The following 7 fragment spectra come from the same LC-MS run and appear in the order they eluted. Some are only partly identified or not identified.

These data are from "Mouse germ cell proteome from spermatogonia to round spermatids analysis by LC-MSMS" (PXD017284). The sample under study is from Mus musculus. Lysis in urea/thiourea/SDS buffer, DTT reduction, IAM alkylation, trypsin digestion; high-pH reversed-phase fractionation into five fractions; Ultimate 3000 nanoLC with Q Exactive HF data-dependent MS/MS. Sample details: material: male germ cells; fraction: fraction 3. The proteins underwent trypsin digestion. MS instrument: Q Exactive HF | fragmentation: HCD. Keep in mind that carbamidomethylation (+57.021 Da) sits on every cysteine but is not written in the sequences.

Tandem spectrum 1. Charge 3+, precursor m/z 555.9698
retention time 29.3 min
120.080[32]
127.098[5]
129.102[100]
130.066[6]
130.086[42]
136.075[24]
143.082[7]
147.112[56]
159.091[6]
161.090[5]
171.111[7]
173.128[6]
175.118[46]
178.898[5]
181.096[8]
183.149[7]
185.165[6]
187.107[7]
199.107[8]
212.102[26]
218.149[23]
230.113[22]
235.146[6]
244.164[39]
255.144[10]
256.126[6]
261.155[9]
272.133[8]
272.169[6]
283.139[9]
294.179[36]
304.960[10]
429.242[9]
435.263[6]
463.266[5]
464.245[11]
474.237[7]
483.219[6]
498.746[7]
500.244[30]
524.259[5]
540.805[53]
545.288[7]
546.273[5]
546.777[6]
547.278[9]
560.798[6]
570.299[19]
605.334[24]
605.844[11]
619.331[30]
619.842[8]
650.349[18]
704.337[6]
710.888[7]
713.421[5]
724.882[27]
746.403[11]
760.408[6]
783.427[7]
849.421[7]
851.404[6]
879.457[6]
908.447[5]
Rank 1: RDLDINRPGTVPNAK (confidence 0.85)
Peak labels:
120.080[32] [unassigned]
127.098[5] [unassigned]
129.102[100] [y1-H2O]
130.066[6] [unassigned]
130.086[42] [y1-NH3]
136.075[24] [unassigned]
143.082[7] [unassigned]
147.112[56] [y1]
159.091[6] [unassigned]
161.090[5] [unassigned]
171.111[7] [unassigned]
173.128[6] [unassigned]
175.118[46] [unassigned]
178.898[5] [unassigned]
181.096[8] [unassigned]
183.149[7] [unassigned]
185.165[6] [unassigned]
187.107[7] [unassigned]
199.107[8] [unassigned]
212.102[26] [unassigned]
218.149[23] [y2]
230.113[22] [unassigned]
235.146[6] [unassigned]
244.164[39] [unassigned]
255.144[10] [unassigned]
256.126[6] [internal PGT]
261.155[9] [unassigned]
272.133[8] [b2]
272.169[6] [unassigned]
283.139[9] [internal PNA]
294.179[36] [unassigned]
304.960[10] [unassigned]
429.242[9] [y4]
435.263[6] [unassigned]
463.266[5] [unassigned]
464.245[11] [unassigned]
474.237[7] [unassigned]
483.219[6] [b4-NH3]
498.746[7] [unassigned]
500.244[30] [b4]
524.259[5] [unassigned]
540.805[53] [unassigned]
545.288[7] [unassigned]
546.273[5] [unassigned]
546.777[6] [unassigned]
547.278[9] [unassigned]
560.798[6] [b10-H2O^2]
570.299[19] [unassigned]
605.334[24] [unassigned]
605.844[11] [unassigned]
619.331[30] [b11^2]
619.842[8] [unassigned]
650.349[18] [unassigned]
704.337[6] [unassigned]
710.888[7] [unassigned]
713.421[5] [unassigned]
724.882[27] [b13^2]
746.403[11] [y14-H2O^2]
760.408[6] [b14^2]
783.427[7] [y8]
849.421[7] [unassigned]
851.404[6] [unassigned]
879.457[6] [unassigned]
908.447[5] [unassigned]

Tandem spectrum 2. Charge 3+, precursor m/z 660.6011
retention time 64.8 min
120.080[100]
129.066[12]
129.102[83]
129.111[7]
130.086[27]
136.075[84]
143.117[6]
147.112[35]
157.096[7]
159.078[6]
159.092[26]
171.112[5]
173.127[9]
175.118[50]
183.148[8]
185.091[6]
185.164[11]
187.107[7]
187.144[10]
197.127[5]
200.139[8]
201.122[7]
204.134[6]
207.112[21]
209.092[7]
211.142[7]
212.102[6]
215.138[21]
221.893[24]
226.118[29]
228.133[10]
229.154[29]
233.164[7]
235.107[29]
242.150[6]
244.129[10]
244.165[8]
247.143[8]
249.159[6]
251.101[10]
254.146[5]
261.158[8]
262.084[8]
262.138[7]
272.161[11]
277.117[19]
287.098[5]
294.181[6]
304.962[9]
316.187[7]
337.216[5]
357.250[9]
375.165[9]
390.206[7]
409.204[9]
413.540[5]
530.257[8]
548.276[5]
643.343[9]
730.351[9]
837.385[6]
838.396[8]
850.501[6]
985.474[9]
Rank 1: no reliable match

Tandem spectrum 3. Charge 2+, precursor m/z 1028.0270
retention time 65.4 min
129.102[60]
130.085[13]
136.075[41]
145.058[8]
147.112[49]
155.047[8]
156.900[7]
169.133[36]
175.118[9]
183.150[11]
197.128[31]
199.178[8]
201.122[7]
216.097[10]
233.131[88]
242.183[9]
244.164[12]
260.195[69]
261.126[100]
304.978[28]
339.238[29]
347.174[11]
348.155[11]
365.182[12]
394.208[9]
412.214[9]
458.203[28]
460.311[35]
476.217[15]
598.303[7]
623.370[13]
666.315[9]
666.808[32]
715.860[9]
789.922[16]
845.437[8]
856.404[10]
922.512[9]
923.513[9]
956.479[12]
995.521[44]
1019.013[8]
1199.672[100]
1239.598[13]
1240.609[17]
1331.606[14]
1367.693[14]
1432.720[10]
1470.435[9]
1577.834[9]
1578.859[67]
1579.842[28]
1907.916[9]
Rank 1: none found

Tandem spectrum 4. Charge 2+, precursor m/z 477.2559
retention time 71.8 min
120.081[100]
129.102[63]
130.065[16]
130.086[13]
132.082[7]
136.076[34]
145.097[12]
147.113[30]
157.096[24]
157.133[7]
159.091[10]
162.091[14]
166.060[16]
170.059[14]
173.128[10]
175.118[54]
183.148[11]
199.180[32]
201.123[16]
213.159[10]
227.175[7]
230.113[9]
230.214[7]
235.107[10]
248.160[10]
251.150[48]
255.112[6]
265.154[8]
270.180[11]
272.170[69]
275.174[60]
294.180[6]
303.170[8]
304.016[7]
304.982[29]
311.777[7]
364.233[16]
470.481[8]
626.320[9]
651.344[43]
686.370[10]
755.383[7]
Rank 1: no confident match

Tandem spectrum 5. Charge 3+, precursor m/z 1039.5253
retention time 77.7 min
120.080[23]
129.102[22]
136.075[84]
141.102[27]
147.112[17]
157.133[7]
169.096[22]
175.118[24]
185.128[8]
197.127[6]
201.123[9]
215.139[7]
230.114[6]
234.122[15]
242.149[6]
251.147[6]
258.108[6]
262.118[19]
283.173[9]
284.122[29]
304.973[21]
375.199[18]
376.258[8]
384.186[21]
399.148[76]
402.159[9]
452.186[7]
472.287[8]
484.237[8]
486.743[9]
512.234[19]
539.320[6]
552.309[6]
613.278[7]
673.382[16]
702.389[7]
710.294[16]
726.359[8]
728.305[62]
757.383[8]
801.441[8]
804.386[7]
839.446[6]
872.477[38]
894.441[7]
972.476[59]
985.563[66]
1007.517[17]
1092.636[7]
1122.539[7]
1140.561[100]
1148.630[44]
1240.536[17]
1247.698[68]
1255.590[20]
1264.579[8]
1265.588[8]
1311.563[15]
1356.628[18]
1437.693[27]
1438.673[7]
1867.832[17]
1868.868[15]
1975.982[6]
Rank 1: no reliable match

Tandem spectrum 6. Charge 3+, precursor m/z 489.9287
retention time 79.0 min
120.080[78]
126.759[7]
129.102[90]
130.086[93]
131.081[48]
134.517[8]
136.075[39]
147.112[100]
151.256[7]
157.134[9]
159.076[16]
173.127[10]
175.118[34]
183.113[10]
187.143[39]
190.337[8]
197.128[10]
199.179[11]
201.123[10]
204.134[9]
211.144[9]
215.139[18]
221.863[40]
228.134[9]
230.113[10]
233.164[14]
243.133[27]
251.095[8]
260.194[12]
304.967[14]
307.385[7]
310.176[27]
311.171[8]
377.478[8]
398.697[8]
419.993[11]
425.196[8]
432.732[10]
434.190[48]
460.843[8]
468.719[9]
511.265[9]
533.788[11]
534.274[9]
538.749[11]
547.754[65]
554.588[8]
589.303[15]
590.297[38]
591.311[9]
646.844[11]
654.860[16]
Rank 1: no reliable match

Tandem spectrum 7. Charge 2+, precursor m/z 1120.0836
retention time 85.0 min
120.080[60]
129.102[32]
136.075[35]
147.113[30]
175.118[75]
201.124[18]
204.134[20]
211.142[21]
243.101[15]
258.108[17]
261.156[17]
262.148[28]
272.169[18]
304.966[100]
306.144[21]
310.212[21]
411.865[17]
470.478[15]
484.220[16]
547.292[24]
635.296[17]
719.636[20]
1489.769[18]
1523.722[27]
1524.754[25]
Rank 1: no peptide assigned